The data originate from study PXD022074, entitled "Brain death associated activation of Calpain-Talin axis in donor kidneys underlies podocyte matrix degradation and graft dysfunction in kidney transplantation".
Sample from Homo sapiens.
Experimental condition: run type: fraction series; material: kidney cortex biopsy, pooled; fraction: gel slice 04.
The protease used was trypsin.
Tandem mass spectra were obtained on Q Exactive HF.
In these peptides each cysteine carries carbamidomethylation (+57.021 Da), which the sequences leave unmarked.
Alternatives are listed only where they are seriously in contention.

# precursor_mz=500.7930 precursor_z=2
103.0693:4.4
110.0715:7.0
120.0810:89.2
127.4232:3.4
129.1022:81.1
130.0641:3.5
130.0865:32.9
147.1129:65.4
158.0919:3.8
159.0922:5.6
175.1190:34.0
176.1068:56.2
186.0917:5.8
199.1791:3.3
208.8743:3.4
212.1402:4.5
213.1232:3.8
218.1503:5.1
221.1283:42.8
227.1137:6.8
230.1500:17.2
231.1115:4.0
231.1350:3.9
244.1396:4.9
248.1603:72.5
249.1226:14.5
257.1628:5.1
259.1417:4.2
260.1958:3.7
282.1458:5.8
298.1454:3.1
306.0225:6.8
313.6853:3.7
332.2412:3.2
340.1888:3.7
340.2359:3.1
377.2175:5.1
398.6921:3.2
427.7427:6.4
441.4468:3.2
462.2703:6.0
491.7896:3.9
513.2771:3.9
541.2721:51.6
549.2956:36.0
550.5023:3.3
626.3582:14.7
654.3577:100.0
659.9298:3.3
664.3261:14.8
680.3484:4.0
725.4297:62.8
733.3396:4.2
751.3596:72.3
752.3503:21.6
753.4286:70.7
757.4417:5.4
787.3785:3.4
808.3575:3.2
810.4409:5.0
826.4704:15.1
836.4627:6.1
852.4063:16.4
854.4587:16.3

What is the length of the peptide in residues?
9 residues long.

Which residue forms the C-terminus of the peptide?
Residue: lysine (K).

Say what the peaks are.
- 147.1129: y1 +K
- 248.1603: y2 +T
- 757.4417: y7
- 244.1396: b2 +SR
- 541.2721: b5 +APE
- 654.3577: b6 +L
- 753.4286: b7 +V
- 377.2175: b7 2+
- 854.4587: b8 +T
- 427.7427: b8 2+
- 129.1022: y1-H2O
- 130.0865: y1-NH3
- 230.1500: y2-H2O
- 231.1350: y2-NH3
- 227.1137: b2-NH3
- 298.1454: b3-NH3
- 836.4627: b8-H2O
- 513.2771: a5
- 626.3582: a6
- 725.4297: a7
- 491.7896: parent-H2O 2+
- 340.1888: PEL internal

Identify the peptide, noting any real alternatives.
{"SRAPELVTK": "firm, 98%"}
Probably co-isolated: FTSDSSVTR, charge 2, m/z 500.24; its peaks: y1 175.1190, b2 249.1226, y4 462.2703, y5 549.2956, y6 664.3261, y7 751.3596, y8 852.4063